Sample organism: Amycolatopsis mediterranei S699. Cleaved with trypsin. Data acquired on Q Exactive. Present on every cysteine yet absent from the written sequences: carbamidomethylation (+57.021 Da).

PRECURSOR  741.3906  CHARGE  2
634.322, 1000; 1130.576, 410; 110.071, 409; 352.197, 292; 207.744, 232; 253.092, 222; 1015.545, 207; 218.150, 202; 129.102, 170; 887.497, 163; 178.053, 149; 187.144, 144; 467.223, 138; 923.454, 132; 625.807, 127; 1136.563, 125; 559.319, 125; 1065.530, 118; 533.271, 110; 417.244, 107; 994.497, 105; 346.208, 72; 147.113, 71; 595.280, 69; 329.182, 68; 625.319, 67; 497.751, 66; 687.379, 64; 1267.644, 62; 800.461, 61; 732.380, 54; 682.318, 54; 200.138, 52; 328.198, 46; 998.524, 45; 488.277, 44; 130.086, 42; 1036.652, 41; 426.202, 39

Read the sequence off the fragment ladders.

The precursor m/z of 741.3906 at charge 2+ translates to a neutral mass of 1480.767 Da.

y ladder, starting at 19.018 for water plus a proton, read from the C-terminus:
y1 147.113: +128.095 = K
y2 218.150: +71.037 = A
y3 346.208: +128.058 = Q
y4 417.244: +71.036 = A
y5 488.277: +71.033 = A
y6 559.319: +71.042 = A
y7 687.379: +128.060 = Q
y8 800.461: +113.082 = L/I
y9 887.497: +87.036 = S
y10 1015.545: +128.048 = Q
y11 1130.576: +115.031 = D
y12 1267.644: +137.068 = H
From the end of the y ladder to the whole peptide (MH+): 214.13 = a gap that fits L/I + T (order open)

The b series is read from the N-terminus and starts from a proton (1.007):
b? 352.197: +351.190 = an unassigned stretch
b? 467.223: +115.026 = D
b? 595.280: +128.057 = Q
b? 682.318: +87.038 = S
b? 923.454: +241.136 = a gap that fits L/I + Q (order open)
b? 994.497: +71.043 = A
b? 1065.530: +71.033 = A
b? 1136.563: +71.033 = A
Remainder from the last b ion to MH+ minus water: 327.20 = an unassigned stretch

What the steps support is (214.13 Da)HDQSLQAAAQAK; they leave the rest open. L = Leu or Ile.

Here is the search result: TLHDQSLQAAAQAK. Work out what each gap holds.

214.13 = TL (calculated 214.132)
Its calculated mass is 1480.763 Da, and the precursor gives 1480.767.

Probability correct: 99%
Peak assignments: imm H at 110.07; y1-H2O at 129.10; y1-NH3 at 130.09; y1 at 147.11; a2 at 187.14; y2-H2O at 200.14; y2 at 218.15; int(HD) at 253.09; y3-H2O at 328.20; y3-NH3 at 329.18; y3 at 346.21; b3 at 352.20; y4 at 417.24; b4 at 467.22; y5 at 488.28; b9²⁺ at 497.75; b10²⁺ at 533.27; y6 at 559.32; b5 at 595.28; y12-H2O²⁺ at 625.32; y12-NH3²⁺ at 625.81; y12²⁺ at 634.32; b6 at 682.32; y7 at 687.38; parent-H2O²⁺ at 732.38; y8 at 800.46; y9 at 887.50; b8 at 923.45; b9 at 994.50; y10-NH3 at 998.52; y10 at 1015.55; b10 at 1065.53; y11 at 1130.58; b11 at 1136.56; y12 at 1267.64